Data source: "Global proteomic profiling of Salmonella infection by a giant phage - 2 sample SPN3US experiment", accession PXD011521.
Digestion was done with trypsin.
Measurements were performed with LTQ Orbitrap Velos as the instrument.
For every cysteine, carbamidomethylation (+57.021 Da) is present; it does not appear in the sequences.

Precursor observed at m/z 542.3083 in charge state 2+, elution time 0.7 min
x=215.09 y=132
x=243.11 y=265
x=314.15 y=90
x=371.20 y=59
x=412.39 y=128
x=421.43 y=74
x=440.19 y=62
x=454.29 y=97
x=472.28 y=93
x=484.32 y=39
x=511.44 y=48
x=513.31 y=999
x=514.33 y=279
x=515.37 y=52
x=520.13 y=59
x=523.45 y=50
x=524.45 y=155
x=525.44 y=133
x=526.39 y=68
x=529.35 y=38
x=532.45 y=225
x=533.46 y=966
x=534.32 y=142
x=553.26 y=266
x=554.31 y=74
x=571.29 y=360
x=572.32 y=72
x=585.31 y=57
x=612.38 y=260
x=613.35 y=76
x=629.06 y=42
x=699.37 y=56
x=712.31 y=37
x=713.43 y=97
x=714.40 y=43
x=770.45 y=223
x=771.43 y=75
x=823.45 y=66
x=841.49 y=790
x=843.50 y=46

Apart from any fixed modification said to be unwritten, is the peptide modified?
No reportable modification.

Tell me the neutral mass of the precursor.
1082.602 Da, calculated as (m/z − 1.00728) × 2.

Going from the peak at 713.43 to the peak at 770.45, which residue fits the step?
The gap equals 57.02 and corresponds to glycine (G), which has a residue mass of 57.02.

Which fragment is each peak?
513.31 -> y4, 612.38 -> y5, 713.43 -> y6, 770.45 -> y7, 841.49 -> y8

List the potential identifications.
IEAGTVPLQR (very high, 99%)

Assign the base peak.
The peak at m/z 513.31 comes from y4, that is, the last 4 residues (PLQR), charge 1+.